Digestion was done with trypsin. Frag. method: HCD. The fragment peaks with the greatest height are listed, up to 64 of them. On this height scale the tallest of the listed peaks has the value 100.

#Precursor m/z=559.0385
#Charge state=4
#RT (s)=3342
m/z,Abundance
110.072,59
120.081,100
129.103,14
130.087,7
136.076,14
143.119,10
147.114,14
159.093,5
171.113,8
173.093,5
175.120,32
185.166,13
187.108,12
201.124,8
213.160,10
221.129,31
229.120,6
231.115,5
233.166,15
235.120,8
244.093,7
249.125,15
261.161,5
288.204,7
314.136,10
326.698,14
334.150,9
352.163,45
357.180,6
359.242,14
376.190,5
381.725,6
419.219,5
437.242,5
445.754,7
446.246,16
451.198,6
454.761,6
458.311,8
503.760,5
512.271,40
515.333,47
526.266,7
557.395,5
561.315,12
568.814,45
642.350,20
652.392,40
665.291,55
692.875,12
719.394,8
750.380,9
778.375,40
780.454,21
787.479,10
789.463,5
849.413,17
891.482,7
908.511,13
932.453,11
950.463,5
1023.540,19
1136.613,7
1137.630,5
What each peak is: 175.12 (y1 +R) | 288.20 (y2 +I) | 359.24 (y3 +A) | 458.31 (y4 +V) | 515.33 (y5 +G) | 652.39 (y6 +H) | 326.70 (y6 2+) | 780.45 (y7 +Q) | 908.51 (y8 +Q) | 454.76 (y8 2+) | 1023.54 (y9 +D) | 512.27 (y9 2+) | 1136.61 (y10 +L) | 568.81 (y10 2+) | 642.35 (y11 2+ +F) | 692.88 (y12 2+ +T) | 352.16 (b3 +DVH) | 665.29 (b6 +PTD) | 778.38 (b7 +I) | 849.41 (b8 +A) | 950.46 (b9 +T) | 891.48 (y8-NH3) | 446.25 (y8-NH3 2+) | 503.76 (y9-NH3 2+) | 719.39 (y13-H2O 2+) | 334.15 (b3-H2O) | 932.45 (b9-H2O) | 187.11 (a2) | 750.38 (a7) | 143.12 (internal VA-CO) | 171.11 (internal VA) | 173.09 (internal AT) | 201.12 (internal DI-CO) | 221.13 (internal TF-CO) | 229.12 (internal DI) | 231.12 (internal TF-H2O) | 233.17 (internal FL-CO) | 235.12 (internal HP) | 244.09 (internal DQ) | 249.13 (internal TF) | 261.16 (internal FL) | 314.14 (internal PTD) | 357.18 (internal LDQ) | 376.19 (internal FLD) | 451.20 (internal HPTD) | 110.07 (immonium H) | 120.08 (immonium F)
First choice: DVHPTDIATFLDQQHGVAIR
Confidence: 0.99
PTMs: none
Molecular formula: C98H153N29O31
Theoretical neutral mass: 2232.1287 Da
Intensity explained: 86%
Bonds covered: 15 of 19
Measured neutral mass: 2232.125 Da